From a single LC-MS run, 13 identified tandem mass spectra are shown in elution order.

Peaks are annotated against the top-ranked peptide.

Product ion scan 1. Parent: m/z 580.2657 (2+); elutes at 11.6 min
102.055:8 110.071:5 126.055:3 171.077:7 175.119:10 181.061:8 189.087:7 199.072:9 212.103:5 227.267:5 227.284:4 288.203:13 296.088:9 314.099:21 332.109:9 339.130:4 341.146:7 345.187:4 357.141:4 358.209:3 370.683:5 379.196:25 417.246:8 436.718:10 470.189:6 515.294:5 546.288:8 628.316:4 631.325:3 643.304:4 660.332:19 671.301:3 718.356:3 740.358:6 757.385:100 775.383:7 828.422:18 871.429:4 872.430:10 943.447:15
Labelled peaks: y1 175.12, y2 288.20, y3 417.25, y4 546.29, y5 660.33, y6 757.39, y6 2+ 379.20, y7 828.42, y8 943.45, b3 332.11, y5-NH3 643.30, y6-NH3 740.36, y6-NH3 2+ 370.68, b2-H2O 199.07, b3-H2O 314.10, a1 102.06, a2 189.09, int(PN) 212.10, int(PNE) 341.15, int(PNEE) 470.19
Best match: ESDAPNEELR (confidence 0.99)
Molecular formula: C46H74N14O21 | Calculated mass: 1158.5153 Da | Mass error: +1.3 ppm | Explained intensity: 75% | Bonds covered: 8 of 9 | Neutral mass: 1158.517 Da | Order taken from the database: E1-S2

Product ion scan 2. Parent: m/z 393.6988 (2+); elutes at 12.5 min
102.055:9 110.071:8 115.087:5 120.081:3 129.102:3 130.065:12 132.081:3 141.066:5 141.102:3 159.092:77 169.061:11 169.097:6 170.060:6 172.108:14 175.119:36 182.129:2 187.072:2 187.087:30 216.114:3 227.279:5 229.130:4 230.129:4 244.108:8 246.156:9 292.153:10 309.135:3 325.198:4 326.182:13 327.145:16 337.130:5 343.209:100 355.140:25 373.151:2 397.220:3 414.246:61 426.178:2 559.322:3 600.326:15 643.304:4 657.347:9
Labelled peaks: y1 175.12, y2 246.16, y3 343.21, y4 414.25, y5 600.33, y6 657.35, b2 187.07, b3 373.15, y2-NH3 229.13, y3-H2O 325.20, y3-NH3 326.18, y4-NH3 397.22, y5-NH3 2+ 292.15, b2-H2O 169.06, b3-H2O 355.14, b4-H2O 426.18, a1 102.06, int(AP-CO) 141.10, int(AP) 169.10, int(GW-CO) 216.11, int(GW) 244.11, imm. W 159.09
Best match: EGWAPAR (confidence 0.99)
Molecular formula: C35H51N11O10 | Calculated mass: 785.3820 Da | Mass error: +1.3 ppm | Explained intensity: 76% | Bonds covered: 6 of 6 | Neutral mass: 785.383 Da | Order taken from the database: none

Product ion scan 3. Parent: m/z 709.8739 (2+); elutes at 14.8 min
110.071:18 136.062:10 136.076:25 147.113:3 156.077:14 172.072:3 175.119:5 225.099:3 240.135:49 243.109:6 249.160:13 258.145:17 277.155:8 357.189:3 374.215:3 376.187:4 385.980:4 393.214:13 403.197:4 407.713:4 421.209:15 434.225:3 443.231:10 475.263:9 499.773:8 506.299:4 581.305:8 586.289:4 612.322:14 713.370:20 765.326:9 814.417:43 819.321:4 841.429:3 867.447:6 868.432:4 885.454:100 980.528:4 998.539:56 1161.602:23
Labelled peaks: y1 175.12, y3 374.22, y4 475.26, y5 612.32, y6 713.37, y6 2+ 357.19, y7 814.42, y7 2+ 407.71, y8 885.45, y8 2+ 443.23, y9 998.54, y9 2+ 499.77, y10 1161.60, y10 2+ 581.31, b3 258.15, b4 421.21, y8-H2O 867.45, y8-NH3 868.43, y8-H2O 2+ 434.23, y9-H2O 980.53, b3-H2O 240.14, b4-H2O 403.20, a4 393.21, int(LY-CO) 249.16, int(LY) 277.16, imm. H 110.07, imm. Y 136.08
Best match: GSLYIATTHTQAR (confidence 0.99)
Molecular formula: C61H99N19O20 | Calculated mass: 1417.7314 Da | Mass error: +1.3 ppm | Explained intensity: 87% | Bonds covered: 9 of 12 | Neutral mass: 1417.733 Da | Order taken from the database: G1-L3, Q11-A12

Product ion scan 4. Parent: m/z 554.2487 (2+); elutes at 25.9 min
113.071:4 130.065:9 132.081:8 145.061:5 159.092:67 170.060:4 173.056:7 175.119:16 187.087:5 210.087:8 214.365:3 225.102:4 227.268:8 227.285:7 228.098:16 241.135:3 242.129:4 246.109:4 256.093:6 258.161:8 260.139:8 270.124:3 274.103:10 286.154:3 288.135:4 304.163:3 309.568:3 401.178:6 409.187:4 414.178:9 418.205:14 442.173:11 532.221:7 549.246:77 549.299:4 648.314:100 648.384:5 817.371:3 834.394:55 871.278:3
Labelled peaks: y1 175.12, y2 304.16, y3 418.21, y4 549.25, y5 648.31, y6 834.39, b2 173.06, b3 274.10, y2-H2O 286.15, y3-NH3 401.18, y4-NH3 532.22, y6-NH3 817.37, y6-NH3 2+ 409.19, b3-H2O 256.09, b4-H2O 442.17, a2 145.06, a3 246.11, int(TW-CO) 260.14, int(TW-H2O) 270.12, int(TW) 288.14, imm. W 159.09
Best match: DGTWVMNER (confidence 0.99)
Molecular formula: C46H70N14O16S | Calculated mass: 1106.4815 Da | Mass error: +1.2 ppm | Explained intensity: 78% | Bonds covered: 7 of 8 | Neutral mass: 1106.483 Da | Order taken from the database: D1-G2

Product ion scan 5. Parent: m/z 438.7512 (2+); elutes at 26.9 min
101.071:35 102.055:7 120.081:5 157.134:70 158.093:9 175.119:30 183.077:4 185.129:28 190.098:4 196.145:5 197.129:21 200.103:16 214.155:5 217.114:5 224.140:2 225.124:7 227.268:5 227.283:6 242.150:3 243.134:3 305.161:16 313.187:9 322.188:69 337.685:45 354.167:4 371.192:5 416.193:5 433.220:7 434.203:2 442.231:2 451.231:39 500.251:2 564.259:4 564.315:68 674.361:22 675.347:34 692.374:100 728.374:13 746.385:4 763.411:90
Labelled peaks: y1 175.12, y2 322.19, y3 451.23, y4 564.32, y5 692.37, y6 763.41, b2 185.13, b3 313.19, y1-NH3 158.09, y2-NH3 305.16, y3-H2O 433.22, y3-NH3 434.20, y5-H2O 674.36, y5-NH3 675.35, y5-H2O 2+ 337.69, y6-NH3 746.39, a2 157.13, int(AQ) 200.10, int(QL-CO) 214.16, int(LE-H2O) 225.12, int(QL) 242.15, int(LE) 243.13, int(QLE) 371.19, int(AQLE) 442.23, imm. Q 101.07, imm. E 102.06, imm. F 120.08
Best match: LAQLEFR (confidence 0.99)
Molecular formula: C40H65N11O11 | Calculated mass: 875.4865 Da | Mass error: +1.5 ppm | Explained intensity: 90% | Bonds covered: 6 of 6 | Neutral mass: 875.488 Da | Order taken from the database: none

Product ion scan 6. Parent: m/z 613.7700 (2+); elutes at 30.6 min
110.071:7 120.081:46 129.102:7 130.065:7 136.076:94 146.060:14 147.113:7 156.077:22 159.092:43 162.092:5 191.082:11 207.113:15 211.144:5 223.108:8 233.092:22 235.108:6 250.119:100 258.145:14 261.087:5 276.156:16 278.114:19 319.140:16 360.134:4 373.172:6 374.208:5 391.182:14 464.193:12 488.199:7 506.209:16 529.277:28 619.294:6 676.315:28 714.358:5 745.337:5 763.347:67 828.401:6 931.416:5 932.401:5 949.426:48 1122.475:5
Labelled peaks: y1 147.11, y2 276.16, y3 391.18, y4 506.21, y5 619.29, y6 676.32, y7 763.35, y8 949.43, b2 278.11, b3 464.19, y1-H2O 129.10, y2-H2O 258.15, y3-H2O 373.17, y4-H2O 488.20, y7-H2O 745.34, y8-H2O 931.42, y8-NH3 932.40, b2-NH3 261.09, a2 250.12, imm. Y 136.08, imm. W 159.09
Best match: NYWSGLDDEK (confidence 0.99)
Molecular formula: C54H75N13O20 | Calculated mass: 1225.5251 Da | Mass error: +0.3 ppm | Explained intensity: 69% | Bonds covered: 8 of 9 | Neutral mass: 1225.525 Da | Order taken from the database: N1-Y2

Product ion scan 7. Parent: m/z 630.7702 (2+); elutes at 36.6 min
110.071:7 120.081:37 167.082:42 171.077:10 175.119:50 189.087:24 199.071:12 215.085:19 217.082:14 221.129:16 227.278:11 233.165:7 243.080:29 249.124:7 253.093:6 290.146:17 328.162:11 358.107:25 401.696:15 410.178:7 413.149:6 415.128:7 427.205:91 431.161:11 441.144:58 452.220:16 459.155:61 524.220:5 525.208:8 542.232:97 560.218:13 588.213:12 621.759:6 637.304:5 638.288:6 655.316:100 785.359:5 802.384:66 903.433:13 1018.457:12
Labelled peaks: y1 175.12, y2 290.15, y3 427.21, y4 542.23, y5 655.32, y5 2+ 328.16, y6 802.38, y6 2+ 401.70, y7 903.43, y7 2+ 452.22, y8 1018.46, b2 243.08, b3 358.11, b4 459.16, y3-NH3 410.18, y4-H2O 524.22, y4-NH3 525.21, y5-H2O 637.30, y5-NH3 638.29, y6-NH3 785.36, b4-H2O 441.14, b5-H2O 588.21, a2 215.09, a4 431.16, p-H2O 2+ 621.76, int(DT-CO) 189.09, int(DT-H2O) 199.07, int(DT) 217.08, int(TF-CO) 221.13, int(TF) 249.12, int(DH) 253.09, imm. H 110.07, imm. F 120.08
Best match: (pyro)-QMDTFIDHDR (confidence 0.99)
Molecular formula: C53H77N15O19S | Calculated mass: 1259.5241 Da | Mass error: +1.4 ppm | Explained intensity: 90% | Bonds covered: 8 of 9 | Neutral mass: 1259.526 Da | Order taken from the database: Q1-M2

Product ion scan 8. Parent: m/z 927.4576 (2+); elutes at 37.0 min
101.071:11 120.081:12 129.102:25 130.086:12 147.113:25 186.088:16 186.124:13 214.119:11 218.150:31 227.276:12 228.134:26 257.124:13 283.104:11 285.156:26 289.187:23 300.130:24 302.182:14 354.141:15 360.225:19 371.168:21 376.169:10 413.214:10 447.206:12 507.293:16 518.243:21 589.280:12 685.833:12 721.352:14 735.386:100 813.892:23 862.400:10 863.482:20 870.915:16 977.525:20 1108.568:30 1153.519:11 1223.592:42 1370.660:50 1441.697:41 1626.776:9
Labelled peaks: y1 147.11, y2 218.15, y3 289.19, y4 360.23, y5 507.29, y7 735.39, y8 863.48, y9 977.53, y10 1108.57, y11 1223.59, y12 1370.66, y12 2+ 685.83, y13 1441.70, y13 2+ 721.35, y15 1626.78, y15 2+ 813.89, y16 2+ 870.92, b2 228.13, b3 285.16, b4 413.21, y1-H2O 129.10, y1-NH3 130.09, y16-NH3 2+ 862.40, int(GQ) 186.09, int(AAA) 214.12, int(GQA) 257.12, int(NGQ) 300.13, int(NGQA) 371.17, int(PMF) 376.17, int(PMFA) 447.21, int(PMFAA) 518.24, int(PMFAAA) 589.28, imm. Q 101.07, imm. F 120.08
Best match: INGQAFDMNKPMFAAAK (confidence 0.99)
Molecular formula: C82H128N22O23S2 | Calculated mass: 1852.8964 Da | Mass error: +2.3 ppm | Explained intensity: 91% | Bonds covered: 15 of 16 | Neutral mass: 1852.901 Da | Order taken from the database: P11-M12

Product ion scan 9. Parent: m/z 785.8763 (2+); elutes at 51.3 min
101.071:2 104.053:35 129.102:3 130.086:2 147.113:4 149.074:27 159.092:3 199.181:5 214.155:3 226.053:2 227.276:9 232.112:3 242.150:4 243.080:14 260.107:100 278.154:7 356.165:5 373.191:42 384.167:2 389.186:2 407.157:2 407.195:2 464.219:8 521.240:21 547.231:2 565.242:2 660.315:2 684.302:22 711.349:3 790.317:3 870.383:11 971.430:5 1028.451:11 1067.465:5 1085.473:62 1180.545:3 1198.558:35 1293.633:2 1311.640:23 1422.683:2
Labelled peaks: y1 147.11, y2 278.15, y3 407.20, y4 464.22, y5 521.24, y6 684.30, y7 870.38, y8 971.43, y9 1028.45, y10 1085.47, y11 1198.56, y12 1311.64, b2 260.11, b3 373.19, y1-H2O 129.10, y1-NH3 130.09, y3-H2O 389.19, y10-H2O 1067.47, y11-H2O 1180.55, y12-H2O 1293.63, y13-NH3 1422.68, y13-H2O 2+ 711.35, b2-NH3 243.08, b3-NH3 356.17, a2 232.11, int(QL-CO) 214.16, int(QL) 242.15, int(YGGE) 407.16, imm. Q 101.07, imm. M 104.05, imm. W 159.09
Best match: MQLIGGTWYGGEMK (confidence 0.99)
Molecular formula: C70H107N17O20S2 | Calculated mass: 1569.7320 Da | Mass error: +3.9 ppm | Explained intensity: 89% | Bonds covered: 12 of 13 | Neutral mass: 1569.738 Da | Order taken from the database: M1-Q2

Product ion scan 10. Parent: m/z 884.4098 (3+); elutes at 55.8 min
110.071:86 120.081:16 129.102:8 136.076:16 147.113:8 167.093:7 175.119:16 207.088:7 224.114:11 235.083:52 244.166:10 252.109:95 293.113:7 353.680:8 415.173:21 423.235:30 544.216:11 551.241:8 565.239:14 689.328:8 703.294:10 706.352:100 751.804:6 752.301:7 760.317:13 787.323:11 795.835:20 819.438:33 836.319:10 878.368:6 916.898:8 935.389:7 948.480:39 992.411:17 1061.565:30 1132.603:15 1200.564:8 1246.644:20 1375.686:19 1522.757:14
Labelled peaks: y1 175.12, y3 423.24, y6 706.35, y6 2+ 353.68, y7 819.44, y8 948.48, y9 1061.57, y10 1132.60, y11 1246.64, y12 1375.69, y13 1522.76, y20 2+ 1200.56, b2 252.11, b3 415.17, b4 544.22, b6 836.32, b7 935.39, b8 992.41, b9 2+ 565.24, b11 2+ 703.29, b12 2+ 760.32, b13 2+ 795.84, b15 2+ 916.90, y6-NH3 689.33, b2-NH3 235.08, b12-NH3 2+ 751.80, b13-NH3 2+ 787.32, a2 224.11, int(YE) 293.11, imm. H 110.07, imm. F 120.08, imm. Y 136.08, b12-NH3 2+ 13C 752.30
Best match: NHYEYEVGHFENALEIPADTFR (confidence 0.99)
Molecular formula: C120H167N31O38 | Calculated mass: 2650.2088 Da | Mass error: -0.5 ppm | Explained intensity: 94% | Bonds covered: 16 of 21 | Neutral mass: 2650.208 Da | Order taken from the database: N1-H2, Y5-E6, P17-D19, T20-F21

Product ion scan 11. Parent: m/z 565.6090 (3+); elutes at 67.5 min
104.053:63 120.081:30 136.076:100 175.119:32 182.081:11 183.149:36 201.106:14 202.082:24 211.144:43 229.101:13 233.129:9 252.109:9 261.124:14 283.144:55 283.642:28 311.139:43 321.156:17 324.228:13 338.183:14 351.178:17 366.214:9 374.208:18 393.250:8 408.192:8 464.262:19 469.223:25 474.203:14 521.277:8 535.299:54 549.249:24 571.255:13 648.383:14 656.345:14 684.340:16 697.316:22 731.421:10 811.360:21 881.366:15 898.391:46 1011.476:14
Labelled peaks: y1 175.12, y2 338.18, y3 469.22, y4 2+ 283.64, y5 697.32, y6 811.36, y7 898.39, y8 1011.48, b2 311.14, b3 474.20, b4 571.26, b5 684.34, y2-NH3 321.16, y4-NH3 549.25, y7-NH3 881.37, a2 283.14, a5 656.35, int(PL-CO) 183.15, int(MP-CO) 201.11, int(SN) 202.08, int(PL) 211.14, int(MP) 229.10, int(YP-CO) 233.13, int(YP) 261.12, int(PLI) 324.23, int(YPL) 374.21, int(FYP) 408.19, int(FYPL) 521.28, imm. M 104.05, imm. F 120.08, imm. Y 136.08
Best match: YFYPLISNMPMYR (confidence 0.99)
Molecular formula: C81H115N17O19S2 | Calculated mass: 1693.7997 Da | Mass error: +3.2 ppm | Explained intensity: 84% | Bonds covered: 11 of 12 | Neutral mass: 1693.805 Da | Order taken from the database: Y1-F2

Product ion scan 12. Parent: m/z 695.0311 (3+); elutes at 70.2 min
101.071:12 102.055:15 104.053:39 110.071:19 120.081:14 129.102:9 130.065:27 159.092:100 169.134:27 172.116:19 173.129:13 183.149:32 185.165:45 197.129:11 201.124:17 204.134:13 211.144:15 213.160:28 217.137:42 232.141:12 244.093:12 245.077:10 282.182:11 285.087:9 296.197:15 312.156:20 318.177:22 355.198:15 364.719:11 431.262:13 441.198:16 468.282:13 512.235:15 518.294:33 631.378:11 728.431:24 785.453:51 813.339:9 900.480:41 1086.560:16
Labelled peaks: y2 204.13, y3 318.18, y4 431.26, y5 518.29, y6 631.38, y7 728.43, y7 2+ 364.72, y8 785.45, y9 900.48, y10 1086.56, b2 201.12, y1-H2O 129.10, b3-H2O 296.20, b5-H2O 468.28, a2 173.13, int(PV-CO) 169.13, int(PL-CO) 183.15, int(PV) 197.13, int(PL) 211.14, int(DE) 245.08, int(PVD) 312.16, int(GPLS) 355.20, int(PVDE) 441.20, int(PVDEA) 512.24, imm. E 102.06, imm. W 159.09
Best match: LSLATPVDEAWDGPLSLNGK (confidence 0.99)
Molecular formula: C93H147N23O31 | Calculated mass: 2082.0633 Da | Mass error: +3.9 ppm | Explained intensity: 66% | Bonds covered: 10 of 19 | Neutral mass: 2082.071 Da | Order taken from the database: L1-S2, L3-A10, G19-K20

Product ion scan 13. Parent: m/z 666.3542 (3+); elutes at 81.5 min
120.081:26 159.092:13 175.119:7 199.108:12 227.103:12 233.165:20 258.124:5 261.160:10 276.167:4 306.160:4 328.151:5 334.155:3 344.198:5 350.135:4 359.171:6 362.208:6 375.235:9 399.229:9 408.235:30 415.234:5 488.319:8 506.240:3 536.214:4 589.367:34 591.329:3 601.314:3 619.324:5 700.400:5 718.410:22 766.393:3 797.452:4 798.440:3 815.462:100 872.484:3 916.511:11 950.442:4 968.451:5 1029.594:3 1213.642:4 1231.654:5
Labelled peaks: y1 175.12, y2 276.17, y3 375.24, y4 488.32, y5 589.37, y6 718.41, y7 815.46, y7 2+ 408.24, y8 916.51, y9 1029.59, y11 1231.65, b2 261.16, b3 362.21, b5 619.32, b6 766.39, b8 968.45, y6-H2O 700.40, y7-H2O 797.45, y7-NH3 798.44, y7-H2O 2+ 399.23, y11-H2O 1213.64, b3-H2O 344.20, b4-H2O 415.23, b5-H2O 601.31, b8-H2O 950.44, a2 233.17, a5 591.33, int(TP) 199.11, int(PE) 227.10, int(AW) 258.12, int(WF-CO) 306.16, int(TPE) 328.15, int(WF) 334.16, int(FSD) 350.14, int(TAW) 359.17, int(FTAW) 506.24, int(WFSD) 536.21, imm. F 120.08, imm. W 159.09
Best match: LFTAWFSDLTPETLVTR (confidence 0.99)
Molecular formula: C94H141N21O27 | Calculated mass: 1996.0306 Da | Mass error: +5.1 ppm | Explained intensity: 99% | Bonds covered: 13 of 16 | Neutral mass: 1996.041 Da | Order taken from the database: L1-F2, A4-W5, S7-D8

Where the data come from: Protease for the digest: trypsin. Frag. method: HCD.